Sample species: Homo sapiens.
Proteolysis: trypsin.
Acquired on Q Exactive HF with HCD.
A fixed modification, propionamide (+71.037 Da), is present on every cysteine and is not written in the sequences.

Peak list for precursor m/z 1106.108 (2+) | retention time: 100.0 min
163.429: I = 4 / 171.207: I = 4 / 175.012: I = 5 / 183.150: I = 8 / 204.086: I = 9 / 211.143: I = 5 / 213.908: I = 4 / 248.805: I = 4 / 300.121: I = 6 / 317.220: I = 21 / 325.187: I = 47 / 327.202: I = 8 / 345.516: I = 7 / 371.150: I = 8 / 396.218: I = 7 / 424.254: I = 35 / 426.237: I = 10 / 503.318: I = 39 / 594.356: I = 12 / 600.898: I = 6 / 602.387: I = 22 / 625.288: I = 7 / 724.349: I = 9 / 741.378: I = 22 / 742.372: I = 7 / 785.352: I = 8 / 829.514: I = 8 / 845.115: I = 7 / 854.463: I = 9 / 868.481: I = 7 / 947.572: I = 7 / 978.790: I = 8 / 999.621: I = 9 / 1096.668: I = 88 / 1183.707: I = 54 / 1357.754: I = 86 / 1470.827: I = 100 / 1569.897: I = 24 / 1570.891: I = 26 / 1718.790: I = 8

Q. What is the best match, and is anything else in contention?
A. DTTPLNVLCSPGIQVVSVGIK
Est. probability: 99%

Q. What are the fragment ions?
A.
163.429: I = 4 none / 171.207: I = 4 none / 175.012: I = 5 none / 183.150: I = 8 internal PL-28 / 204.086: I = 9 none / 211.143: I = 5 internal PL / 213.908: I = 4 none / 248.805: I = 4 none / 300.121: I = 6 b3-18 / 317.220: I = 21 y3 / 325.187: I = 47 internal PLN / 327.202: I = 8 internal LNV / 345.516: I = 7 none / 371.150: I = 8 none / 396.218: I = 7 none / 424.254: I = 35 internal PLNV / 426.237: I = 10 internal TPLN / 503.318: I = 39 y5 / 594.356: I = 12 none / 600.898: I = 6 none / 602.387: I = 22 y6 / 625.288: I = 7 b6-17 / 724.349: I = 9 b7-17 / 741.378: I = 22 b7 / 742.372: I = 7 none / 785.352: I = 8 none / 829.514: I = 8 y8 / 845.115: I = 7 none / 854.463: I = 9 b8 / 868.481: I = 7 none / 947.572: I = 7 none / 978.790: I = 8 none / 999.621: I = 9 y10 / 1096.668: I = 88 y11 / 1183.707: I = 54 y12 / 1357.754: I = 86 y13 / 1470.827: I = 100 y14 / 1569.897: I = 24 y15 / 1570.891: I = 26 y15+i / 1718.790: I = 8 none

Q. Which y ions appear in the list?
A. y3, y5, y6, y8, y10, y11, y12, y13, y14 and y15.

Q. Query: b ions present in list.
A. b7 and b8.

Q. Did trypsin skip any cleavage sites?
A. No.